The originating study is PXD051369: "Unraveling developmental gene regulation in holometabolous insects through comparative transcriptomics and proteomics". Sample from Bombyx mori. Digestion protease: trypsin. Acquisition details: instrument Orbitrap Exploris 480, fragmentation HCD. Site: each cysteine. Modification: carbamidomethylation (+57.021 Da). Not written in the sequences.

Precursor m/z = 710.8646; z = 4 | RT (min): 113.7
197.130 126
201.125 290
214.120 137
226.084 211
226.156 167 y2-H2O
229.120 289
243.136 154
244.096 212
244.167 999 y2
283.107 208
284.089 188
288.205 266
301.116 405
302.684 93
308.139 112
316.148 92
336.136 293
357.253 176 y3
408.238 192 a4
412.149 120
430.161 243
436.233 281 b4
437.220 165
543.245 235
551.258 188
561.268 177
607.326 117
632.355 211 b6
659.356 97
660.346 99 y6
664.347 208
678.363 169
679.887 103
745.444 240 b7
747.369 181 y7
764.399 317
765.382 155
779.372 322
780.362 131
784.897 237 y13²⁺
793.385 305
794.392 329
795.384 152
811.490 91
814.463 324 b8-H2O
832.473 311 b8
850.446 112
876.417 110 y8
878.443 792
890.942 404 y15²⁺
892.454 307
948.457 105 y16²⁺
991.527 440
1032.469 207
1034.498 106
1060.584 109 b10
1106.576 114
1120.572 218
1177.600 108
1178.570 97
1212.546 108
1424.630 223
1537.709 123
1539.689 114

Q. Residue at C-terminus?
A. The residue is lysine (K).

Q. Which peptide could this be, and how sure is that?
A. VAQHPVLSIDPDFREFLESGMDLPK (prob. 0.99)